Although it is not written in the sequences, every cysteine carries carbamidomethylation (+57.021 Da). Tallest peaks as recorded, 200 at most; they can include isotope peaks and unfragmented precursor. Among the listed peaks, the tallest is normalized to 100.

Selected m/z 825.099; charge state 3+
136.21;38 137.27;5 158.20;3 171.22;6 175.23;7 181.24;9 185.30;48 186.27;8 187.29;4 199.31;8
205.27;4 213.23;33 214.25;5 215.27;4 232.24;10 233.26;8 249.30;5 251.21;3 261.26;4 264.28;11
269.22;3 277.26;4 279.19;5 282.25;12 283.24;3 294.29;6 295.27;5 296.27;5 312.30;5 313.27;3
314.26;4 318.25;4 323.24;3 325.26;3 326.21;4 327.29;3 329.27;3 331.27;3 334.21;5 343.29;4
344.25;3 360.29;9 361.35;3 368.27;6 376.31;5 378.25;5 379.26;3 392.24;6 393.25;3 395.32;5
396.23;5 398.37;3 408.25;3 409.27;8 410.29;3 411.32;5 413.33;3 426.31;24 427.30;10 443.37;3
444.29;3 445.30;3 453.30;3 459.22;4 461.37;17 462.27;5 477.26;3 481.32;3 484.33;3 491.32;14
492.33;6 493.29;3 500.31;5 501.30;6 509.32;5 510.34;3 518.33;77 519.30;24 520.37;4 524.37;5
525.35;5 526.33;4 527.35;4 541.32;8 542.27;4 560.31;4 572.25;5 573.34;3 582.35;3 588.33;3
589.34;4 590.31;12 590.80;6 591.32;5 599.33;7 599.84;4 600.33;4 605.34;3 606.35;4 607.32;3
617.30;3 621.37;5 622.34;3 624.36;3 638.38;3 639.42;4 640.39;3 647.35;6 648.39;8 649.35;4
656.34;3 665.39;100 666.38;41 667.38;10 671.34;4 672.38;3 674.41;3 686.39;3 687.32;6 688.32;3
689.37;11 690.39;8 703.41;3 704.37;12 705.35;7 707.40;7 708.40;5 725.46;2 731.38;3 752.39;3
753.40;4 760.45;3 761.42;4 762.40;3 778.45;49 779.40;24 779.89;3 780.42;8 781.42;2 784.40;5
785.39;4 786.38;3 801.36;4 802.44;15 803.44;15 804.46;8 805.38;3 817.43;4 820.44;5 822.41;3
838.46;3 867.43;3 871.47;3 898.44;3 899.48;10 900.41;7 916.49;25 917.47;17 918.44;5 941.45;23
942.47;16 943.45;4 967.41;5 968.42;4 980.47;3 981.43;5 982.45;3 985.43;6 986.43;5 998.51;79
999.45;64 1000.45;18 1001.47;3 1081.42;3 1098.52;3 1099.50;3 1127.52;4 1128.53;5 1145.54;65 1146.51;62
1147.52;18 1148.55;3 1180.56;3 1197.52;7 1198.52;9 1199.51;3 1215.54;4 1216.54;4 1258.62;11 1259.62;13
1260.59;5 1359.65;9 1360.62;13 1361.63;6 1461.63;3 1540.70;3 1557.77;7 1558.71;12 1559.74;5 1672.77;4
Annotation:
ion	m/z
y1	175.23
y2	232.24
y3	360.29
y4	461.37
y5	518.33
y6	665.39
y7	778.45
y8	941.45
y9	998.51
y10	1145.54
y11	1258.62
y12	1359.65
y14	1557.77
b2	213.23
b3	376.31
b4	491.32
b5	588.33
b6	689.37
b7	802.44
b8	916.49
y6-H2O	647.35
y7-H2O	760.45
y9-H2O	980.47
b7-H2O	784.40
b8-H2O	898.44
b8-NH3	899.48
a2	185.30
imm Y	136.21
y3 isotope	361.35
y4 isotope	462.27
b4 isotope	492.33
y5 isotope	519.30
y6 isotope	666.38
b8-NH3 isotope	900.41
b8 isotope	917.47
y8 isotope	942.47
y9 isotope	999.45
Possible sequences:
* VIYDPTLNPTTIFGYLFGTQGR (99%)
Modifications: none | Matched intensity: 49% | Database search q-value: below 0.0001 | Taxon: Trichodesmium erythraeum | Precursor neutral mass: 2472.275 Da | Residues the ladder does not order: V1-I2, P9-T10

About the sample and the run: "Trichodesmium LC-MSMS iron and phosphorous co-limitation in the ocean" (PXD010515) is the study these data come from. organism=Trichodesmium erythraeum IMS101. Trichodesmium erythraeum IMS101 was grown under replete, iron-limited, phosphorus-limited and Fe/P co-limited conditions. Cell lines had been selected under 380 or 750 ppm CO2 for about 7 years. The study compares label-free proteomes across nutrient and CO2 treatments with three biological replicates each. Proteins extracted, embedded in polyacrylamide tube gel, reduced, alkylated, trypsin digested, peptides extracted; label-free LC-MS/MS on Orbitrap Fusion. Conditions of this sample: strain: IMS101. The protease used was trypsin. Spectrometer: Orbitrap Fusion. Expect fragment mass errors of up to 0.5 m/z.